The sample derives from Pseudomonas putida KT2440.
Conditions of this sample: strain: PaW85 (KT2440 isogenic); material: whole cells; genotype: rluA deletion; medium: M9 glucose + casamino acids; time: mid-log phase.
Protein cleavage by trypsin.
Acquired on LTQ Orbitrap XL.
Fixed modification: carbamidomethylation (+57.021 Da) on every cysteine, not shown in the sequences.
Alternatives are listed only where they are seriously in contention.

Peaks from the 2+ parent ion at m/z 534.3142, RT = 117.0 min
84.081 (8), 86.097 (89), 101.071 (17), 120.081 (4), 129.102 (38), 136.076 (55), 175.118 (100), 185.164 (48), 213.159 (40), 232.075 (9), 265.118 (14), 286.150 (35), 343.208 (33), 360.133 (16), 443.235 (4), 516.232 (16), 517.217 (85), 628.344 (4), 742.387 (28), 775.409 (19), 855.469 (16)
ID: VLLNGIDPAR - 0.99
PTMs: none
Formula: C47H82N14O14
Precursor mass error: +0.3 ppm
Matched intensity: 53%
Neutral mass: 1066.614 Da
Identified fragments:
175.118,y1 +R
343.208,y3 +PA
628.344,y6 +GID
742.387,y7 +N
855.469,y8 +L
213.159,b2 +VL
185.164,a2
86.097,imm(L/I)